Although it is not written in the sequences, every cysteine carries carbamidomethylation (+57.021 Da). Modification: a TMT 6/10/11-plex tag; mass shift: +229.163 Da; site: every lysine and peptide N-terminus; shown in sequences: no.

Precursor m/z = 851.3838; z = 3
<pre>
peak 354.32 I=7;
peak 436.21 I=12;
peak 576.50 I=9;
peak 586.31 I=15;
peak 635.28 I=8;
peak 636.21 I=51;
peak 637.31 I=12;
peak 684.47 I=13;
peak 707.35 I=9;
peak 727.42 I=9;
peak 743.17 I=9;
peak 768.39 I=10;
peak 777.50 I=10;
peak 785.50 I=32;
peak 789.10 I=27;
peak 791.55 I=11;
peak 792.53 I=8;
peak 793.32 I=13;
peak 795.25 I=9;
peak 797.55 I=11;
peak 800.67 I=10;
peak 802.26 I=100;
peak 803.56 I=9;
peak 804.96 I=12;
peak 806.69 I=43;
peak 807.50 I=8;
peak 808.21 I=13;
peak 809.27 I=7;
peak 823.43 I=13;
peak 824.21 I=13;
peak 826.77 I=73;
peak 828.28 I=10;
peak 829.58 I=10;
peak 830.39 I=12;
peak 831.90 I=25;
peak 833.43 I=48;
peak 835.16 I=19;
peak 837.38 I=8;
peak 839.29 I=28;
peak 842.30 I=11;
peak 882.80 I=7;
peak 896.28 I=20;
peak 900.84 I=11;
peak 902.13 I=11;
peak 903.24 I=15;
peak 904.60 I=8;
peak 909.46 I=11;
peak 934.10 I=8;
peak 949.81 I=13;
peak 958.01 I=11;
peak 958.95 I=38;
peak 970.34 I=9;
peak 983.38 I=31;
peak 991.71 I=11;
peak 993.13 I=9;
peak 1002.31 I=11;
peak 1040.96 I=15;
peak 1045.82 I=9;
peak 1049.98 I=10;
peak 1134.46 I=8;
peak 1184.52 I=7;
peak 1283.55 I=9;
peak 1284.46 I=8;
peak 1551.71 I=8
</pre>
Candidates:
  YSEWTSPAEDSS(ph)PGISLSSSR (more likely than not)
  YSEWTSPAEDS(ph)SPGISLSSSR (less likely)
Positional isomers that this scan does not fully resolve.
Observed mass: 2551.130 Da
Explained peaks for the first candidate:
436.21 → y4
636.21 → y6
637.31 → y6 isotope
785.50 → y15++
795.25 → b4
830.39 → y17-H3PO4++
896.28 → b5
902.13 → b14++
903.24 → y9
949.81 → b15-H2O++
958.95 → b15++
983.38 → b6
1002.31 → b16++
1049.98 → b17-H2O++
1134.46 → b8-NH3

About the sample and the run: Sample origin: Homo sapiens. Conditions of this sample: strain: HEK293T; material: cells; extract: phosphopeptide enrichment (Fe-NTA); fraction: 5. Peptides were generated by digestion with trypsin. Peptides were fragmented with CID and the spectra were recorded on Orbitrap Fusion Lumos. Low-resolution MS/MS; allow 0.5 m/z on fragment masses.